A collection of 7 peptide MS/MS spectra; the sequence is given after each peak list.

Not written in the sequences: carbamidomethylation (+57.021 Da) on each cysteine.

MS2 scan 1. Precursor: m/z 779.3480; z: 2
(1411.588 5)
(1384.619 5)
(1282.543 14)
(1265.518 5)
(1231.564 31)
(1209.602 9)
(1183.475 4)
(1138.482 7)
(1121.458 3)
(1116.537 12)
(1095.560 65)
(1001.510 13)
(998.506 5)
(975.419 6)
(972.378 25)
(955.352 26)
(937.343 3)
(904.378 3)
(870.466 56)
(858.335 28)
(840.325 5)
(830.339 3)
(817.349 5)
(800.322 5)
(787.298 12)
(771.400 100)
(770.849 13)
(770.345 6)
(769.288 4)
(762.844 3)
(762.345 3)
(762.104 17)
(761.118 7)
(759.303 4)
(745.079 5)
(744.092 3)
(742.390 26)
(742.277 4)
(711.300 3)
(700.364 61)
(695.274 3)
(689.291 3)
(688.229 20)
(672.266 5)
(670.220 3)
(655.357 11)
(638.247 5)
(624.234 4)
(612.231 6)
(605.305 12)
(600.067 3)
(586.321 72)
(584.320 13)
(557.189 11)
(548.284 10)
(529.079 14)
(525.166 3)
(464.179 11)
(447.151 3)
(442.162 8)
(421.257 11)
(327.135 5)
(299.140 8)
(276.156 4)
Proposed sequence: YYDDMVANPNVEK
Certainty: 0.99
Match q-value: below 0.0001
Fragment ions:
(1411.588 5) (b12)
(1384.619 5) (n/a)
(1282.543 14) (b11)
(1265.518 5) (b11-NH3)
(1231.564 31) (y11)
(1209.602 9) (n/a)
(1183.475 4) (b10)
(1138.482 7) (n/a)
(1121.458 3) (n/a)
(1116.537 12) (y10)
(1095.560 65) (n/a)
(1001.510 13) (y9)
(998.506 5) (n/a)
(975.419 6) (n/a)
(972.378 25) (b8)
(955.352 26) (b8-NH3)
(937.343 3) (n/a)
(904.378 3) (n/a)
(870.466 56) (y8)
(858.335 28) (b7)
(840.325 5) (b7-H2O)
(830.339 3) (a7)
(817.349 5) (n/a)
(800.322 5) (n/a)
(787.298 12) (b6)
(771.400 100) (y7)
(770.849 13) (n/a)
(770.345 6) (precursor-H2O++)
(769.288 4) (b6-H2O)
(762.844 3) (n/a)
(762.345 3) (n/a)
(762.104 17) (n/a)
(761.118 7) (n/a)
(759.303 4) (a6)
(745.079 5) (n/a)
(744.092 3) (n/a)
(742.390 26) (n/a)
(742.277 4) (n/a)
(711.300 3) (n/a)
(700.364 61) (y6)
(695.274 3) (n/a)
(689.291 3) (n/a)
(688.229 20) (b5)
(672.266 5) (n/a)
(670.220 3) (b5-H2O)
(655.357 11) (n/a)
(638.247 5) (n/a)
(624.234 4) (n/a)
(612.231 6) (n/a)
(605.305 12) (n/a)
(600.067 3) (n/a)
(586.321 72) (y5)
(584.320 13) (n/a)
(557.189 11) (b4)
(548.284 10) (n/a)
(529.079 14) (n/a)
(525.166 3) (int. YDDM)
(464.179 11) (n/a)
(447.151 3) (n/a)
(442.162 8) (b3)
(421.257 11) (n/a)
(327.135 5) (b2)
(299.140 8) (a2)
(276.156 4) (y2)

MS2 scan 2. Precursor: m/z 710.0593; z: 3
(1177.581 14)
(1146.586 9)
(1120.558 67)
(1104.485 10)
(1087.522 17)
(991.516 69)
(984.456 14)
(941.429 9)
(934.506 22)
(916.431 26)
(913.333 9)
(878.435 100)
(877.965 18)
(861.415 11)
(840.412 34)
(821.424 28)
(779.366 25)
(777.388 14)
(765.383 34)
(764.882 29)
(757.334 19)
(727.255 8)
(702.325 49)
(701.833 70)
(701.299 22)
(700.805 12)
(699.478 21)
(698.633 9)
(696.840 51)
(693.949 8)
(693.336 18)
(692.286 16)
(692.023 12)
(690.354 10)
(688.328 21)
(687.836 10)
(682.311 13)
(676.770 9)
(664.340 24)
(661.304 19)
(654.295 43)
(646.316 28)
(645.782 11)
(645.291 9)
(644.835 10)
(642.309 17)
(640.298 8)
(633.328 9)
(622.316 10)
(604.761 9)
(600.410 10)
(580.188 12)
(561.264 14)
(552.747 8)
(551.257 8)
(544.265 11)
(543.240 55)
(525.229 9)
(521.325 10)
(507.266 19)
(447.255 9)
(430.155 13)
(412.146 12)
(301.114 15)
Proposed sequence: LFILLVGERPEEVTDLER
Certainty: 0.90
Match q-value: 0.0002
Fragment ions:
(1177.581 14) (n/a)
(1146.586 9) (n/a)
(1120.558 67) (n/a)
(1104.485 10) (n/a)
(1087.522 17) (y9)
(991.516 69) (n/a)
(984.456 14) (n/a)
(941.429 9) (n/a)
(934.506 22) (y16++)
(916.431 26) (n/a)
(913.333 9) (n/a)
(878.435 100) (n/a)
(877.965 18) (y15++)
(861.415 11) (n/a)
(840.412 34) (n/a)
(821.424 28) (y14++)
(779.366 25) (n/a)
(777.388 14) (n/a)
(765.383 34) (y13++ 13C)
(764.882 29) (y13++)
(757.334 19) (n/a)
(727.255 8) (n/a)
(702.325 49) (n/a)
(701.833 70) (n/a)
(701.299 22) (n/a)
(700.805 12) (n/a)
(699.478 21) (b6)
(698.633 9) (n/a)
(696.840 51) (n/a)
(693.949 8) (n/a)
(693.336 18) (n/a)
(692.286 16) (n/a)
(692.023 12) (n/a)
(690.354 10) (n/a)
(688.328 21) (n/a)
(687.836 10) (n/a)
(682.311 13) (n/a)
(676.770 9) (n/a)
(664.340 24) (n/a)
(661.304 19) (n/a)
(654.295 43) (n/a)
(646.316 28) (n/a)
(645.782 11) (n/a)
(645.291 9) (n/a)
(644.835 10) (n/a)
(642.309 17) (n/a)
(640.298 8) (n/a)
(633.328 9) (n/a)
(622.316 10) (y10++)
(604.761 9) (n/a)
(600.410 10) (b5)
(580.188 12) (n/a)
(561.264 14) (n/a)
(552.747 8) (n/a)
(551.257 8) (n/a)
(544.265 11) (y9++)
(543.240 55) (n/a)
(525.229 9) (n/a)
(521.325 10) (b9++)
(507.266 19) (n/a)
(447.255 9) (n/a)
(430.155 13) (n/a)
(412.146 12) (n/a)
(301.114 15) (n/a)

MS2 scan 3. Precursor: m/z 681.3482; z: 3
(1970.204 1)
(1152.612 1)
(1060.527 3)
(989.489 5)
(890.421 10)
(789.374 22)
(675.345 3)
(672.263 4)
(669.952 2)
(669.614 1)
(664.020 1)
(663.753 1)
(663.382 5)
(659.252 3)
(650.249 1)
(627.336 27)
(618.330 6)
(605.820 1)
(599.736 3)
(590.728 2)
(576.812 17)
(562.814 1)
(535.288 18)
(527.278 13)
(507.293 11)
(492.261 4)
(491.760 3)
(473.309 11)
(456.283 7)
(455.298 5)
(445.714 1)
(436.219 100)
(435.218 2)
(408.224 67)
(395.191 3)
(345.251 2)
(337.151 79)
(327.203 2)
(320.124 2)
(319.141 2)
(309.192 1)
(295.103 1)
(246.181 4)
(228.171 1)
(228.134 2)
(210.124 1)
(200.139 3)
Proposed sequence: YRPHSDIIAVTPSEETAR
Certainty: 0.90
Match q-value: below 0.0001 | Source protein: Pyruvate kinase (pyk, Q99TG5)
Fragment ions:
(1970.204 1) (n/a)
(1152.612 1) (b10)
(1060.527 3) (y10)
(989.489 5) (y9)
(890.421 10) (y8)
(789.374 22) (y7)
(675.345 3) (precursor-H2O+++)
(672.263 4) (n/a)
(669.952 2) (n/a)
(669.614 1) (n/a)
(664.020 1) (n/a)
(663.753 1) (n/a)
(663.382 5) (n/a)
(659.252 3) (n/a)
(650.249 1) (n/a)
(627.336 27) (b11++)
(618.330 6) (b11-H2O++)
(605.820 1) (n/a)
(599.736 3) (n/a)
(590.728 2) (n/a)
(576.812 17) (b10++)
(562.814 1) (n/a)
(535.288 18) (n/a)
(527.278 13) (b9++)
(507.293 11) (n/a)
(492.261 4) (b8++ 13C)
(491.760 3) (b8++)
(473.309 11) (n/a)
(456.283 7) (n/a)
(455.298 5) (n/a)
(445.714 1) (y8++)
(436.219 100) (n/a)
(435.218 2) (b7++)
(408.224 67) (n/a)
(395.191 3) (y7++)
(345.251 2) (n/a)
(337.151 79) (n/a)
(327.203 2) (n/a)
(320.124 2) (n/a)
(319.141 2) (n/a)
(309.192 1) (n/a)
(295.103 1) (n/a)
(246.181 4) (n/a)
(228.171 1) (n/a)
(228.134 2) (n/a)
(210.124 1) (n/a)
(200.139 3) (n/a)

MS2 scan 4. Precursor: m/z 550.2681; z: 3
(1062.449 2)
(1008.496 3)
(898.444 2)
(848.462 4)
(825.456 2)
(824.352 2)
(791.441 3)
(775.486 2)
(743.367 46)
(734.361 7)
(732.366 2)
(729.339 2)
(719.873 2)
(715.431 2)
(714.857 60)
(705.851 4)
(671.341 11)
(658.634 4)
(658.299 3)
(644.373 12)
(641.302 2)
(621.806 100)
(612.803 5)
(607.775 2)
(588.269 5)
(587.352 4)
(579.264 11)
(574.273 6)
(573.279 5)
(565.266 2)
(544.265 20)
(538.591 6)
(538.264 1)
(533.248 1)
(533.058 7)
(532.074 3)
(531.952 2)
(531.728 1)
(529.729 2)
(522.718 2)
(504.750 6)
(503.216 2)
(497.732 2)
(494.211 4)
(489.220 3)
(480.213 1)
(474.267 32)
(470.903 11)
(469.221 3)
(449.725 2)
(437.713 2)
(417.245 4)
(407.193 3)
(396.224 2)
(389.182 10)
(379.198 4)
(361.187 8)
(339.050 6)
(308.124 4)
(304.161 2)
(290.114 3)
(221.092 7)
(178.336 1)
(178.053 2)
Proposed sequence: YGSVPHCGFGLGLER
Certainty: 0.99
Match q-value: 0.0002 | Source protein: Asparagine--tRNA ligase (asnS, P67571)
Fragment ions:
(1062.449 2) (b10)
(1008.496 3) (y9)
(898.444 2) (n/a)
(848.462 4) (y8)
(825.456 2) (n/a)
(824.352 2) (n/a)
(791.441 3) (y7)
(775.486 2) (n/a)
(743.367 46) (y14++)
(734.361 7) (y14-H2O++)
(732.366 2) (n/a)
(729.339 2) (n/a)
(719.873 2) (n/a)
(715.431 2) (n/a)
(714.857 60) (y13++)
(705.851 4) (y13-H2O++)
(671.341 11) (y12++)
(658.634 4) (n/a)
(658.299 3) (n/a)
(644.373 12) (y6)
(641.302 2) (b6)
(621.806 100) (y11++)
(612.803 5) (y11-H2O++)
(607.775 2) (b12-H2O++)
(588.269 5) (b11++)
(587.352 4) (y5)
(579.264 11) (b11-H2O++)
(574.273 6) (n/a)
(573.279 5) (y10++)
(565.266 2) (n/a)
(544.265 20) (precursor-H2O+++)
(538.591 6) (n/a)
(538.264 1) (n/a)
(533.248 1) (n/a)
(533.058 7) (n/a)
(532.074 3) (n/a)
(531.952 2) (n/a)
(531.728 1) (b10++)
(529.729 2) (n/a)
(522.718 2) (b10-H2O++)
(504.750 6) (y9++)
(503.216 2) (b9++)
(497.732 2) (n/a)
(494.211 4) (b9-H2O++)
(489.220 3) (n/a)
(480.213 1) (n/a)
(474.267 32) (y4)
(470.903 11) (n/a)
(469.221 3) (n/a)
(449.725 2) (n/a)
(437.713 2) (n/a)
(417.245 4) (y3)
(407.193 3) (b4)
(396.224 2) (y7++)
(389.182 10) (b4-H2O)
(379.198 4) (a4)
(361.187 8) (n/a)
(339.050 6) (n/a)
(308.124 4) (b3)
(304.161 2) (y2)
(290.114 3) (b3-H2O)
(221.092 7) (b2)
(178.336 1) (n/a)
(178.053 2) (n/a)

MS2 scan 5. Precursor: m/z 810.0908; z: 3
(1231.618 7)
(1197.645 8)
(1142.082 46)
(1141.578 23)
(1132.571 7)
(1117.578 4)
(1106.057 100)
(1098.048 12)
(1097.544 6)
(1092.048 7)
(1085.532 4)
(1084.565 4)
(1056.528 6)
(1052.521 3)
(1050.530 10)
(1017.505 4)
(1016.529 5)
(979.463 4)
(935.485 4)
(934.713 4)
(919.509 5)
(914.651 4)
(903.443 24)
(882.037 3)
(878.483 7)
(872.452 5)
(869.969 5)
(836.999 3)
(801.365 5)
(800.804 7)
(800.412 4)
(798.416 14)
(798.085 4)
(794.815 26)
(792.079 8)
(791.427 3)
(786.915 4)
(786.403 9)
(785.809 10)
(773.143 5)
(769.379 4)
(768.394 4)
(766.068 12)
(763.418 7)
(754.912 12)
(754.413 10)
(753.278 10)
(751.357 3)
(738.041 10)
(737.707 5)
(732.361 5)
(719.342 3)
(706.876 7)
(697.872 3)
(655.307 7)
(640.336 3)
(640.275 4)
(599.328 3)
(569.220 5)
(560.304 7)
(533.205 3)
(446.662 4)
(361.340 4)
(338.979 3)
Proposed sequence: ETNTQVIAGGLINTIDEVNEAVK
Certainty: 0.90
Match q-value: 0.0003
Fragment ions:
(1231.618 7) (y11)
(1197.645 8) (b12)
(1142.082 46) (n/a)
(1141.578 23) (n/a)
(1132.571 7) (n/a)
(1117.578 4) (y10)
(1106.057 100) (n/a)
(1098.048 12) (n/a)
(1097.544 6) (n/a)
(1092.048 7) (n/a)
(1085.532 4) (n/a)
(1084.565 4) (b11)
(1056.528 6) (n/a)
(1052.521 3) (n/a)
(1050.530 10) (n/a)
(1017.505 4) (n/a)
(1016.529 5) (y9)
(979.463 4) (n/a)
(935.485 4) (n/a)
(934.713 4) (n/a)
(919.509 5) (y18-NH3++)
(914.651 4) (n/a)
(903.443 24) (y8)
(882.037 3) (n/a)
(878.483 7) (y17++)
(872.452 5) (n/a)
(869.969 5) (y17-NH3++)
(836.999 3) (n/a)
(801.365 5) (n/a)
(800.804 7) (n/a)
(800.412 4) (n/a)
(798.416 14) (n/a)
(798.085 4) (n/a)
(794.815 26) (n/a)
(792.079 8) (n/a)
(791.427 3) (n/a)
(786.915 4) (n/a)
(786.403 9) (b7)
(785.809 10) (n/a)
(773.143 5) (n/a)
(769.379 4) (b7-NH3)
(768.394 4) (b7-H2O)
(766.068 12) (n/a)
(763.418 7) (n/a)
(754.912 12) (n/a)
(754.413 10) (n/a)
(753.278 10) (n/a)
(751.357 3) (n/a)
(738.041 10) (n/a)
(737.707 5) (n/a)
(732.361 5) (n/a)
(719.342 3) (n/a)
(706.876 7) (n/a)
(697.872 3) (n/a)
(655.307 7) (b6-H2O)
(640.336 3) (n/a)
(640.275 4) (n/a)
(599.328 3) (n/a)
(569.220 5) (n/a)
(560.304 7) (y5)
(533.205 3) (n/a)
(446.662 4) (n/a)
(361.340 4) (n/a)
(338.979 3) (n/a)

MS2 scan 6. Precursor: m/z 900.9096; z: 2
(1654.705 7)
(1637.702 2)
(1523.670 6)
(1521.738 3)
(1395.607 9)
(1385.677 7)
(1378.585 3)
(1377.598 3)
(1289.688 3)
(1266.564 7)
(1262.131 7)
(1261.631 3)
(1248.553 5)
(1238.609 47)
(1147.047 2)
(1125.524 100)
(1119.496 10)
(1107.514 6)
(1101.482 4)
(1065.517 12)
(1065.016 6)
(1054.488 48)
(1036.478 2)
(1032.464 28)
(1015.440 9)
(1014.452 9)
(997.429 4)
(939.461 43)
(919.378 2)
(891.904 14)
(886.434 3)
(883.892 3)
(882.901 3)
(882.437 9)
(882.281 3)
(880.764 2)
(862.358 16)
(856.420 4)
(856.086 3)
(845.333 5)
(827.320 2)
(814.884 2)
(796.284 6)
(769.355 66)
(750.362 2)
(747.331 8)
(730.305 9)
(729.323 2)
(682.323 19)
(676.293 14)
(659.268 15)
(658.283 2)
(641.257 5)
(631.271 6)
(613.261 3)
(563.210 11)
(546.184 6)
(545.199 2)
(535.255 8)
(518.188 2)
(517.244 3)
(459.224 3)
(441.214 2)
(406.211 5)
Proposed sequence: GDENFIADGLSFEQMK
Certainty: 0.99
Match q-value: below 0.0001 | Source protein: Glycine--tRNA ligase (glyQS, P67034)
Fragment ions:
(1654.705 7) (b15)
(1637.702 2) (n/a)
(1523.670 6) (b14)
(1521.738 3) (n/a)
(1395.607 9) (b13)
(1385.677 7) (y12)
(1378.585 3) (b13-NH3)
(1377.598 3) (b13-H2O)
(1289.688 3) (n/a)
(1266.564 7) (b12)
(1262.131 7) (n/a)
(1261.631 3) (n/a)
(1248.553 5) (b12-H2O)
(1238.609 47) (y11)
(1147.047 2) (n/a)
(1125.524 100) (y10)
(1119.496 10) (b11)
(1107.514 6) (y10-H2O)
(1101.482 4) (b11-H2O)
(1065.517 12) (n/a)
(1065.016 6) (n/a)
(1054.488 48) (y9)
(1036.478 2) (y9-H2O)
(1032.464 28) (b10)
(1015.440 9) (b10-NH3)
(1014.452 9) (b10-H2O)
(997.429 4) (n/a)
(939.461 43) (y8)
(919.378 2) (b9)
(891.904 14) (precursor-H2O++)
(886.434 3) (n/a)
(883.892 3) (n/a)
(882.901 3) (n/a)
(882.437 9) (y7)
(882.281 3) (n/a)
(880.764 2) (n/a)
(862.358 16) (b8)
(856.420 4) (n/a)
(856.086 3) (n/a)
(845.333 5) (b8-NH3)
(827.320 2) (n/a)
(814.884 2) (y14++)
(796.284 6) (n/a)
(769.355 66) (y6)
(750.362 2) (y13++)
(747.331 8) (b7)
(730.305 9) (b7-NH3)
(729.323 2) (b7-H2O)
(682.323 19) (y5)
(676.293 14) (b6)
(659.268 15) (b6-NH3)
(658.283 2) (b6-H2O)
(641.257 5) (n/a)
(631.271 6) (n/a)
(613.261 3) (n/a)
(563.210 11) (b5)
(546.184 6) (b5-NH3)
(545.199 2) (b5-H2O)
(535.255 8) (y4)
(518.188 2) (n/a)
(517.244 3) (y4-H2O)
(459.224 3) (n/a)
(441.214 2) (n/a)
(406.211 5) (y3)

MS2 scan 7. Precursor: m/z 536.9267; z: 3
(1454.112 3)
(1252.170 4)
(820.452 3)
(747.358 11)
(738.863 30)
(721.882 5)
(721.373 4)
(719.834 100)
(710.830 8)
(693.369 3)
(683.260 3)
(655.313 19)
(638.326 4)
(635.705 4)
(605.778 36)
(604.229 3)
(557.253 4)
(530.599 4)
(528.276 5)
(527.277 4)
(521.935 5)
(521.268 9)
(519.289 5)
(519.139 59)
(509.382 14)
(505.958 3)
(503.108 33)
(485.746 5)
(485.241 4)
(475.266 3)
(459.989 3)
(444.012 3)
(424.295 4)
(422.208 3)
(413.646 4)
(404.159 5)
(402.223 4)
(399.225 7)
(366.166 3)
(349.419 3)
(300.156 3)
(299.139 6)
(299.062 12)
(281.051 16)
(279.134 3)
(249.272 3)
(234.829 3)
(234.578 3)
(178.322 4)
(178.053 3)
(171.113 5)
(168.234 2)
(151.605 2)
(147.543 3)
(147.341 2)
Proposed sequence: AVEVPTYDYASHTR
Certainty: 0.90
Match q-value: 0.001 | Source protein: Uridine kinase (udk, P67410)
Fragment ions:
(1454.112 3) (n/a)
(1252.170 4) (n/a)
(820.452 3) (n/a)
(747.358 11) (n/a)
(738.863 30) (n/a)
(721.882 5) (n/a)
(721.373 4) (n/a)
(719.834 100) (y12++)
(710.830 8) (y12-H2O++)
(693.369 3) (n/a)
(683.260 3) (n/a)
(655.313 19) (y11++)
(638.326 4) (n/a)
(635.705 4) (n/a)
(605.778 36) (y10++)
(604.229 3) (n/a)
(557.253 4) (y9++)
(530.599 4) (n/a)
(528.276 5) (n/a)
(527.277 4) (n/a)
(521.935 5) (n/a)
(521.268 9) (n/a)
(519.289 5) (n/a)
(519.139 59) (n/a)
(509.382 14) (n/a)
(505.958 3) (n/a)
(503.108 33) (n/a)
(485.746 5) (n/a)
(485.241 4) (n/a)
(475.266 3) (n/a)
(459.989 3) (n/a)
(444.012 3) (n/a)
(424.295 4) (n/a)
(422.208 3) (n/a)
(413.646 4) (n/a)
(404.159 5) (n/a)
(402.223 4) (n/a)
(399.225 7) (b4)
(366.166 3) (n/a)
(349.419 3) (n/a)
(300.156 3) (b3)
(299.139 6) (n/a)
(299.062 12) (n/a)
(281.051 16) (n/a)
(279.134 3) (n/a)
(249.272 3) (n/a)
(234.829 3) (n/a)
(234.578 3) (n/a)
(178.322 4) (n/a)
(178.053 3) (n/a)
(171.113 5) (b2)
(168.234 2) (n/a)
(151.605 2) (n/a)
(147.543 3) (n/a)
(147.341 2) (n/a)

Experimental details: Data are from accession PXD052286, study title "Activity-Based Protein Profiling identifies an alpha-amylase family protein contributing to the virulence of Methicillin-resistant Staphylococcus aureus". Taxonomy: Staphylococcus aureus. Activity-based protein profiling was used to find active retaining glycosidases in methicillin-resistant Staphylococcus aureus as possible drug targets. Live USA300 JE2 cells were labelled with a cocktail of three biotinylated glycosidase probes or with DMSO vehicle, in three biological replicates, and the probe-bound proteins were enriched on streptavidin and identified by LC-MS/MS. Candidate enzymes were then tested by CRISPRi silencing for growth, biofilm formation and virulence. The sample was digested using trypsin. Data were collected with CID fragmentation on LTQ Orbitrap.